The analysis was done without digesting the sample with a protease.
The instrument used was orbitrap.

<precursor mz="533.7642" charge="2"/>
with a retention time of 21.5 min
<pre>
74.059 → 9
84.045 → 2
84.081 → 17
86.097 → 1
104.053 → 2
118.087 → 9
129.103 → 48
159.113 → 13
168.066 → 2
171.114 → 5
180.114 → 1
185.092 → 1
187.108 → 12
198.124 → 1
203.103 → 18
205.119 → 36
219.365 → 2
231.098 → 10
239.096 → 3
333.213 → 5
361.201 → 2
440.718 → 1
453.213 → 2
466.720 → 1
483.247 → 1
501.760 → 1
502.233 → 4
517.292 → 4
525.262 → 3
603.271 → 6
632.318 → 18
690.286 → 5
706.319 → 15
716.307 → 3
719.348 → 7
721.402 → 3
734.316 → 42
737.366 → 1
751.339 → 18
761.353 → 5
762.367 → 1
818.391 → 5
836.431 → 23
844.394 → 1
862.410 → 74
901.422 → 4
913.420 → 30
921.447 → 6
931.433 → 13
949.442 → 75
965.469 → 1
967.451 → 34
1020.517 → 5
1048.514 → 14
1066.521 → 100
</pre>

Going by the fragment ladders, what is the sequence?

Since the precursor at m/z 533.7642 has charge 2+, its neutral mass is 1065.514 Da.

y series, read from the C-terminus, beginning at water plus a proton (19.018):
y1 118.087: +99.069 = V
y2 205.119: +87.032 = S
y3 333.213: +128.094 = K
y? 721.402: +388.189 = a gap (residues unknown)
y? 836.431: +115.029 = D
y? 965.469: +129.038 = E
Going from the last y ion to the whole peptide (MH+): 101.05 = T

The b series goes from the N-terminus, and its starting value is a proton (1.007):
b2 231.098: +230.091 = a gap consistent with E + T, or M + V
b4 502.233: +271.135 = a gap consistent with D + R
b5 603.271: +101.038 = T
b6 734.316: +131.045 = M
b7 862.410: +128.094 = K
b8 949.442: +87.032 = S
Last b ion to MH+ minus water: 99.07 = V

From b 502.233, y 721.402 and the neutral mass: 156.11 = R

Peptide match TEDRTMKSV; calc. mass 1065.512 Da.

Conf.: confident
Peak identities:
y1 +V: 118.087
y2 +S: 205.119
y3 +K: 333.213
y6 +RTM: 721.402
y6(2+): 361.201
y7 +D: 836.431
y8 +E: 965.469
y8(2+): 483.247
b2 +TE: 231.098
b4 +DR: 502.233
b5 +T: 603.271
b6 +M: 734.316
b7 +K: 862.410
b8 +S: 949.442
y2-H2O: 187.108
b6-H2O: 716.307
b7-H2O: 844.394
b8-H2O: 931.433
a1: 74.059
a2: 203.103
a6: 706.319
a8: 921.447
parent: 1066.521
RTMK internal: 517.292
Imm-E-H2O: 84.045
Imm-K-NH3: 84.081
Imm-M: 104.053